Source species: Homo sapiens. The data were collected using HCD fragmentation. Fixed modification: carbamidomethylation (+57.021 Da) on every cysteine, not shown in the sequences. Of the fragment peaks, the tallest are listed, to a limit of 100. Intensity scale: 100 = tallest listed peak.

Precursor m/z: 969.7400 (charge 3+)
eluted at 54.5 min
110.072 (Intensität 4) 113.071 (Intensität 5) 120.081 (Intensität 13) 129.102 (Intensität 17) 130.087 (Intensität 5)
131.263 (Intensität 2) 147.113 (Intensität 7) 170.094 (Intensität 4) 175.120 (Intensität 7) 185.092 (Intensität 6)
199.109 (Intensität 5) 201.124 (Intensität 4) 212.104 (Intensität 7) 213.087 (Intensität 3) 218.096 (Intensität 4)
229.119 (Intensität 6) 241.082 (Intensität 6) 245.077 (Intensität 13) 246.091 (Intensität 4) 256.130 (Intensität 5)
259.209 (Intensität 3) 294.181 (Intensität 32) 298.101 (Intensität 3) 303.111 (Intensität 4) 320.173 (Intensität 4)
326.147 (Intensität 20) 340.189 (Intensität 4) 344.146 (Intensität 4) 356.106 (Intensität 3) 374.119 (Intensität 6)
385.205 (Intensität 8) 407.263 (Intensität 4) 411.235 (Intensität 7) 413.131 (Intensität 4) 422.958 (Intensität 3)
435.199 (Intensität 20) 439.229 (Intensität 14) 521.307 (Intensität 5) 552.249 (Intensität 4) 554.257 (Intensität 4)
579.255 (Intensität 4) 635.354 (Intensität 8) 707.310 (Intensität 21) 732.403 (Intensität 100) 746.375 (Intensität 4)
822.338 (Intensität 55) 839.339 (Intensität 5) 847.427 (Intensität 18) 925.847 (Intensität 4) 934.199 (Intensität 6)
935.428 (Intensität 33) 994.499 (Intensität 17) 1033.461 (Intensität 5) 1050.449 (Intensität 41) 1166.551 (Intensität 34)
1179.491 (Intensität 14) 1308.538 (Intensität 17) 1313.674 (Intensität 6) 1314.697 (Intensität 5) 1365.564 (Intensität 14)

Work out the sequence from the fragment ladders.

Given a precursor m/z of 969.7400 and a charge of 3+, the neutral mass equals 2906.198 Da.

Take water plus a proton (19.018) as the start and read the y series from the C-terminus:
y1 147.113: +128.095 = K
y2 294.181: +147.068 = F
y3 407.263: +113.082 = L/I
y4 521.307: +114.044 = N
y5 635.354: +114.047 = N
y6 732.403: +97.049 = P
y7 847.427: +115.024 = D
y8 994.499: +147.072 = F
y10 1166.551: +172.052 = maybe D + G; order not shown
Remaining mass between the last y ion and MH+: 1740.65 = a gap (residues unknown)

From a start of one proton (1.007), the b ions read from the N-terminal end:
b2 320.173: +319.166 = maybe R + Y; order not shown
b3 435.199: +115.026 = D
b5 579.255: +144.056 = maybe G + S; order not shown
b6 707.310: +128.055 = Q
b7 822.338: +115.028 = D
b8 935.428: +113.090 = L/I
b9 1050.449: +115.021 = D
b10 1179.491: +129.042 = E
b11 1308.538: +129.047 = E
b12 1365.564: +57.026 = G

Joining the ladders at b 1365.564 and y 1166.551: 376.10 = a gap (residues unknown)

Combined: <gap 319.166>D<gap 144.056>QDLDEEG<gap 376.10><gap 172.052>FDPNNLFK. These steps give only the mass of each gap. L is written for L/I.

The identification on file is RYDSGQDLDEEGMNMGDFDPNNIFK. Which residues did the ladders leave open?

Gap 319.166 -> RY (319.164)
Gap 144.056 -> SG (144.053)
Gap 376.10 -> MNM (376.124)
Gap 172.052 -> GD (172.048)
Total: 2906.212 Da calculated, 2906.198 Da from the precursor.

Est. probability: 99%
Matched peaks: 147.113 is y1, 294.181 is y2, 407.263 is y3, 521.307 is y4, 635.354 is y5, 732.403 is y6, 847.427 is y7, 994.499 is y8, 1166.551 is y10, 320.173 is b2, 435.199 is b3, 579.255 is b5, 707.310 is b6, 822.338 is b7, 935.428 is b8, 1050.449 is b9, 1179.491 is b10, 1308.538 is b11, 1365.564 is b12, 129.102 is y1-H2O, 130.087 is y1-NH3, 185.092 is internal DP-CO, 201.124 is internal DL-CO, 212.104 is internal PN, 213.087 is internal DP, 218.096 is internal MN-CO, 229.119 is internal DL, 245.077 is internal DE, 246.091 is internal MN, 303.111 is internal GMN, 326.147 is internal PNN, 344.146 is internal DLD, 356.106 is internal DEE-H2O, 374.119 is internal DEE, 439.229 is internal PNNI, 120.081 is Imm-F